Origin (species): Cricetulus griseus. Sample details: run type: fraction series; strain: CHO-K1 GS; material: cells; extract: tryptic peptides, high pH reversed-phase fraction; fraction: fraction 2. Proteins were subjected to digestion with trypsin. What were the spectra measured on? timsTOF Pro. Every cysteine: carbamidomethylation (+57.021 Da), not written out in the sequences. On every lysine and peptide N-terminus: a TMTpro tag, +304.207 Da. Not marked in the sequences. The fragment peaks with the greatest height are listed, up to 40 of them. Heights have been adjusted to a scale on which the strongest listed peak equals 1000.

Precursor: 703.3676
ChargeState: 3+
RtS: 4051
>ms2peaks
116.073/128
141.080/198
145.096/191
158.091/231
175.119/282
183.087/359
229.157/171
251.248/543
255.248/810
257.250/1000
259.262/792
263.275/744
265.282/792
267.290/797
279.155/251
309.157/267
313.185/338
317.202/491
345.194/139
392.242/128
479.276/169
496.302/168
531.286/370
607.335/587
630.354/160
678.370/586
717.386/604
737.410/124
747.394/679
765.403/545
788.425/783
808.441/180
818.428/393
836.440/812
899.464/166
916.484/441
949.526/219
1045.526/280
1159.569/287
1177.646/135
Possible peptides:
  SSQASALNEQASVTASPR	secure
Chemical formula: C80[13C]7H147N25[15N]2O33 | Monoisotopic mass: 2107.0830 Da | Bonds covered: 14 of 17 | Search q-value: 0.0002 | Residues whose order the peaks leave open: T14-P17
Fragment annotation:
175.119	y1
531.286	y5
630.354	y6
717.386	y7
788.425	y8
916.484	y9
1045.526	y10
1159.569	y11
392.242	b1
479.276	b2
607.335	b3
678.370	b4
765.403	b5
836.440	b6
949.526	b7
158.091	y1-NH3
899.464	y9-NH3
747.394	b5-H2O
818.428	b6-H2O
737.410	a5
808.441	a6